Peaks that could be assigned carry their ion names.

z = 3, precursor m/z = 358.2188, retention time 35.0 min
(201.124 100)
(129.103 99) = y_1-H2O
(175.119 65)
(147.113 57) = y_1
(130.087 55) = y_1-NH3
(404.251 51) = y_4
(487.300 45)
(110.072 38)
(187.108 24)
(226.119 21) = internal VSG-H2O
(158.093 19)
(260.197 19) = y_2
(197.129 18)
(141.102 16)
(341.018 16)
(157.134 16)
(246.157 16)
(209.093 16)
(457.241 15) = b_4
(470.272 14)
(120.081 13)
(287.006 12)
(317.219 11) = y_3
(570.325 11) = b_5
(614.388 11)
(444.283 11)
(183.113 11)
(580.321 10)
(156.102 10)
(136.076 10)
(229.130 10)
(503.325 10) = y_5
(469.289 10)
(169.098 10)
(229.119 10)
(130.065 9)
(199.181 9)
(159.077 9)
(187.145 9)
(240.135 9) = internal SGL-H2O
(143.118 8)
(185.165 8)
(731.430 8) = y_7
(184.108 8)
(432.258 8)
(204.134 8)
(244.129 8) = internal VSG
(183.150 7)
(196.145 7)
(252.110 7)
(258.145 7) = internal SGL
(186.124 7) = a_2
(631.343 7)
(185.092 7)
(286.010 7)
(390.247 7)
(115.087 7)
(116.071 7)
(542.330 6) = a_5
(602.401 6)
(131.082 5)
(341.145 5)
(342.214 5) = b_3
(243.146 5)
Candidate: VNKDIVSGLK
Match confidence: 99%
Elemental formula: C47H85N13O15
Precursor mass error: +5.4 ppm
Share of listed intensity explained: 37%
Bond coverage: 7 of 9
Organism: Mus musculus
Observed mass: 1071.635 Da

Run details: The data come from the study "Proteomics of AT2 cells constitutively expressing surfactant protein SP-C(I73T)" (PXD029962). Organism of origin: Mus musculus. Protein cleavage by trypsin. Recorded with HCD fragmentation (instrument: Q Exactive HF).